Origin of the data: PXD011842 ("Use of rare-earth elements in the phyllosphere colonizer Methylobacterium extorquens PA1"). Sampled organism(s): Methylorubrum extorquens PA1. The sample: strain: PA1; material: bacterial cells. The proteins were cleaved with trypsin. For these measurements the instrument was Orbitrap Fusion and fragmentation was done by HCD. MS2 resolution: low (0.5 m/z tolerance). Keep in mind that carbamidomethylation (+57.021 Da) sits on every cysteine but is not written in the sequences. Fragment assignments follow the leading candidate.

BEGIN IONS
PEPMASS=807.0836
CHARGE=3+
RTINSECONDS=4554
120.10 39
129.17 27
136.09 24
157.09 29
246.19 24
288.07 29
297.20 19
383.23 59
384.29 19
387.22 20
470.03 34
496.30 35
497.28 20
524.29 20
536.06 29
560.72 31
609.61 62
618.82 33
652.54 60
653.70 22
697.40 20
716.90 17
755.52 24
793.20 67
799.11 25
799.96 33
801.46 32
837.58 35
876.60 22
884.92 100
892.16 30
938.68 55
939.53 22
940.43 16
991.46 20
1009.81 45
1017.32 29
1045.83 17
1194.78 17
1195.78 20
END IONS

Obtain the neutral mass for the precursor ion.
M = (m/z − 1.00728) × 3 = 2418.229 Da.

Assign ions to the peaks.
y_2 +AR = 246.19, y_3 +H = 383.23, y_4 +I = 496.30, y_5 +L = 609.61, y_7 +DI = 837.58, y_8 +T = 938.68, y_8++ = 470.03, y_9 +A = 1009.81, y_11 +GQ = 1194.78, y_17++ = 884.92, y_19++ +HQ = 1017.32, b_1 +[+43.0058]-I = 157.09, b_2 +M = 288.07, b_3 +V = 387.22, b_4 +H = 524.29, b_5 +Q = 652.54, a_1 = 129.17, parent-H2O+++ = 801.46, imm. F = 120.10, y_3 13C = 384.29, b_5 13C = 653.70, y_8 13C = 939.53

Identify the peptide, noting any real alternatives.
[+43.0058]-IMVHQPSGGFQGQATDILIHAR
Probability: 85%
Next best: -

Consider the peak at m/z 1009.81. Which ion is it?
m/z 1009.81 is identified as y_9, representing the last 9 residues (ATDILIHAR), charge 1+.

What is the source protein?
ATP-dependent Clp protease proteolytic subunit (clpP, A9W5F5), residues 129 to 150.

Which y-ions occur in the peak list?
y2, y3, y4, y5, y7, y8, y9, y11, y17 and y19.

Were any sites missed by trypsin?
No site was missed.